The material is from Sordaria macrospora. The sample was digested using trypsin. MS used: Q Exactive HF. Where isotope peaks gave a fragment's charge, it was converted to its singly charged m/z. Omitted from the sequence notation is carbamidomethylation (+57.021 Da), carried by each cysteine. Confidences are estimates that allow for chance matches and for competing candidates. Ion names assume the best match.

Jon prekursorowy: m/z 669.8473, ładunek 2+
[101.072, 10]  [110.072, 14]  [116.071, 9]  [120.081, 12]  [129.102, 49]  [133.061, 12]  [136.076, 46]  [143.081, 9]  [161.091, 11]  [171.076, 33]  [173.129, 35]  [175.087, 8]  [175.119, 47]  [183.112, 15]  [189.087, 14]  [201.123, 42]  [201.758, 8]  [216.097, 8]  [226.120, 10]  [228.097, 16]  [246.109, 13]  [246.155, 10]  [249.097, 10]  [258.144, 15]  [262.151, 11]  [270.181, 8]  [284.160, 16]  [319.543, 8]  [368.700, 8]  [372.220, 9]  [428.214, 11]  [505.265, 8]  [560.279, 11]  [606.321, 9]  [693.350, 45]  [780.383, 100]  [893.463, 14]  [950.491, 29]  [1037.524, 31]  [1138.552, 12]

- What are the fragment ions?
  - y(1) +R, 175.12
- y(2) +S, 262.15
- y(6), 606.32
- y(7) +S, 693.35
- y(8) +S, 780.38
- y(9) +L, 893.46
- y(10) +G, 950.49
- y(11) +S, 1037.52
- b(2) +LS, 201.12
- b(2)-H2O, 183.11
- b(3)-H2O, 284.16
- b(5)-H2O, 428.21
- a(2), 173.13
- internal-ST-CO, 161.09
- internal-ST-H2O, 171.08
- internal-ST, 189.09
- internal-TSG-H2O, 228.10
- internal-TSG, 246.11
- internal-SGL, 258.14

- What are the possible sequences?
  * LSTSGLSSTSGVSR (very strong, 99%)

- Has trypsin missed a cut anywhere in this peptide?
  No missed cleavages.

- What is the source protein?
  NUDE domain-containing protein (SMACR_08826, A0A8S8ZG10), residues 464 to 477.

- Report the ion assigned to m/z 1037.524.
  m/z 1037.524 corresponds to y(11), i.e. the last 11 residues (SGLSSTSGVSR), charge 1+.